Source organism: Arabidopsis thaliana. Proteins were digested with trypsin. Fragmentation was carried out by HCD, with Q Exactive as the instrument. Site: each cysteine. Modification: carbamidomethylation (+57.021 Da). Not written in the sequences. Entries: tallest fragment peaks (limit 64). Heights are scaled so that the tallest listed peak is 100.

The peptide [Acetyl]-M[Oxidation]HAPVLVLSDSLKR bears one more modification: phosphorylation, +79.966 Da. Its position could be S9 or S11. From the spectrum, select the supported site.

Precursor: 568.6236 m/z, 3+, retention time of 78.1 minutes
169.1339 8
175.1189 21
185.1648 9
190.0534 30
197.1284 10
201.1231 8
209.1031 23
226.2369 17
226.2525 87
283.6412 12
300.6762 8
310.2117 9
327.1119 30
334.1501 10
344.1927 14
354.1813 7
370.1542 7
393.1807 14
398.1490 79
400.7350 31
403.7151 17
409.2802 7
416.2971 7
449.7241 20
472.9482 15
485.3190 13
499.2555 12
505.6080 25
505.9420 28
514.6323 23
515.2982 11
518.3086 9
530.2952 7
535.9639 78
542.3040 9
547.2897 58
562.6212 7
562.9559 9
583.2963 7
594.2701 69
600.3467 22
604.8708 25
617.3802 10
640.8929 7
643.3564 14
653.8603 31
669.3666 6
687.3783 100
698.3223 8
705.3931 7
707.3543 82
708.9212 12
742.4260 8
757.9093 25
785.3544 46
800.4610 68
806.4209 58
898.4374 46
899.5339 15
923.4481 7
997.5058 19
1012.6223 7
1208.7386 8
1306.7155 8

Compatible with y4 at 583.2963 and y5 at 698.3223: S11. Not compatible: S9. S11 is the modified position, so the peptide reads [Acetyl]-M[Oxidation]HAPVLVLSDS[Phospho]LKR.

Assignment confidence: very strong, 99%
Peak annotations:
mz,ion
687.3783,y6-H3PO4
707.3543,b6
398.1490,b3
535.9639,parent-H3PO4+++
594.2701,b5
800.4610,y7-H3PO4
806.4209,b7
547.2897,y9-NH3++
785.3544,y6
898.4374,y7
400.7350,y7-H3PO4++
653.8603,y11++
327.1119,b2
190.0534,b1
505.9420,y13+++ isotope
505.6080,y13+++
604.8708,y11-H3PO4++
757.9093,y13++
209.1031,internal-HA
600.3467,y5-H3PO4
175.1189,y1
449.7241,y7++
997.5058,y8
403.7151,b7++
899.5339,y8-H3PO4
344.1927,y6-H3PO4++
643.3564,b6-CH4SO
393.1807,y6++
485.3190,y4-H3PO4
283.6412,y4-NH3++
499.2555,y8++
708.9212,y13-H3PO4++
197.1284,internal-PV
334.1501,b3-CH4SO
310.2117,internal-PVL
562.9559,parent-H2O+++ isotope
742.4260,b7-CH4SO
300.6762,y5-H3PO4++
698.3223,y5
1208.7386,y11-H3PO4
169.1339,internal-PV-CO
201.1231,internal-LS
1306.7155,y11
583.2963,y4
562.6212,parent-H2O+++
416.2971,y3
354.1813,b6++
1012.6223,y9-H3PO4
370.1542,a3
409.2802,internal-PVLV